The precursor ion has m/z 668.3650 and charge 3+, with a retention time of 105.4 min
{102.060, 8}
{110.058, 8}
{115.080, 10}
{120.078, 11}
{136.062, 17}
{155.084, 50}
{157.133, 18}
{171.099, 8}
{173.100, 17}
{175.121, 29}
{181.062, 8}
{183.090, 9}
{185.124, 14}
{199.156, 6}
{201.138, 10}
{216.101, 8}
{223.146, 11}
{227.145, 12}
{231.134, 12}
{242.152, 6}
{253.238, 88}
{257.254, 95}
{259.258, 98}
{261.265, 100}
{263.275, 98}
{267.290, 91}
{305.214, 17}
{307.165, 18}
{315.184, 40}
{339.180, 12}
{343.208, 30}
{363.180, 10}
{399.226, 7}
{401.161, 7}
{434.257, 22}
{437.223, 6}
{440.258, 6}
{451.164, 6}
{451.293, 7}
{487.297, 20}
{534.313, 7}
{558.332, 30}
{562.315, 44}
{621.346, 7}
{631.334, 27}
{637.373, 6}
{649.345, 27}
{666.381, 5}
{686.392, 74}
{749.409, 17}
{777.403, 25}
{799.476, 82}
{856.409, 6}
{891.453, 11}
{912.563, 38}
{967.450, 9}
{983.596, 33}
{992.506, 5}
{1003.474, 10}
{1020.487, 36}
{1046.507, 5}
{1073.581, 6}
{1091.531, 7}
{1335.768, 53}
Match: [TMTpro]-EQSQNEALLQAIQAR
How sure: 99%
Modified residues: a TMTpro tag on the N-terminus
Molecular formula: C78[13C]7H144N24[15N]2O29
Precursor error: -1.8 ppm
Bonds covered: 12 of 14
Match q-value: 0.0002
Stretches of unproven order: I12-A14
Ions assigned: 175.12 y1 +R, 487.30 y4 +IQA, 558.33 y5 +A, 686.39 y6 +Q, 799.48 y7 +L, 912.56 y8 +L, 983.60 y9 +A, 434.26 b1 +[TMTpro]-E, 562.32 b2 +Q, 649.35 b3 +S, 777.40 b4 +Q, 891.45 b5 +N, 1020.49 b6 +E, 1091.53 b7 +A, 631.33 b3-H2O, 1003.47 b6-NH3, 534.31 a2, 621.35 a3, 749.41 a4, 305.21 cleaved tag

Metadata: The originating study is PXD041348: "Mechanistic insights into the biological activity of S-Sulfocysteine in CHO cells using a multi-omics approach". Sample from Cricetulus griseus. Sample details: run type: fraction series; strain: CHO-K1 GS; material: cells; extract: tryptic peptides, high pH reversed-phase fraction; fraction: fraction 2. Proteolysis: trypsin. Analysis was carried out on timsTOF Pro.